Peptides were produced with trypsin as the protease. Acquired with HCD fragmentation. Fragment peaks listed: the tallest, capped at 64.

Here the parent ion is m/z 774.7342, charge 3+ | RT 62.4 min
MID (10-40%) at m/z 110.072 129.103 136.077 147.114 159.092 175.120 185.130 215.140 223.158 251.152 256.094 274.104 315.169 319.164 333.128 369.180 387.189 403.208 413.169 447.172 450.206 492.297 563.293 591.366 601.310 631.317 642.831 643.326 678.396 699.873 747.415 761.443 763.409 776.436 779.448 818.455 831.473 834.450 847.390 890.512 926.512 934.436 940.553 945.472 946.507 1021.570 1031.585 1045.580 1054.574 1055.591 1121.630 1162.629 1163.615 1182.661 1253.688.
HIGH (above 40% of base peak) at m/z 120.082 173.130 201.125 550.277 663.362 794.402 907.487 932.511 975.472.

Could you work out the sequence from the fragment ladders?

For the precursor at m/z 774.7342 in charge state 3+, the neutral mass is 2321.181 Da.

y-ion series, C-terminus onward, starting at 19.018 (water plus a proton):
y1 175.120: +156.102 = R
y3 403.208: +228.088 = a gap that may be M + P, or N + N (this step gives no order)
y4 550.277: +147.069 = F
y5 663.362: +113.085 = L/I
y6 794.402: +131.040 = M
y7 907.487: +113.085 = L/I
y9 1121.630: +214.143 = a gap that may be L/I + T (this step gives no order)
How far from the last y ion to MH+? 1200.56 = residues left unassigned

b ladder, starting at 1.007 for a proton, read from the N-terminus:
b2 251.152: +250.145 = a gap that may be H + L/I (this step gives no order)
b4 492.297: +241.145 = a gap that may be L/I + Q (this step gives no order)
b5 591.366: +99.069 = V
b6 678.396: +87.030 = S
b7 779.448: +101.052 = T
b8 926.512: +147.064 = F
b9 1054.574: +128.062 = Q

b 1054.574 plus y 1121.630 differs from the neutral mass plus two protons by 146.99 = M(+15.99)

Putting the steps together: [250.145 Da][241.145 Da]VSTFQM[Oxidation][214.143 Da]LMLF[228.088 Da]R. This is not a full sequence. Any L could be I.

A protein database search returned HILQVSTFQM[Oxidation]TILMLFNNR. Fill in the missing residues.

250.145 = HI (calculated 250.143)
241.145 = LQ (calculated 241.143)
214.143 = TI (calculated 214.132)
228.088 = NN (calculated 228.086)
Its calculated mass is 2321.202 Da, and the precursor gives 2321.181.

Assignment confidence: 90%
Peak annotations: imm. H at 110.072, imm. F at 120.082, y1+ at 175.120, internal TI at 215.140, a2+ at 223.158, b2+ at 251.152, internal QVS at 315.169, y3+ at 403.208, b4+ at 492.297, y4+ at 550.277, b5+ at 591.366, b10++ at 601.310, b11-H2O++ at 642.831, b11-NH3++ at 643.326, y5+ at 663.362, b6+ at 678.396, b7-H2O+ at 761.443, b7+ at 779.448, y6+ at 794.402, y7+ at 907.487, b8+ at 926.512, b9+ at 1054.574, y9+ at 1121.630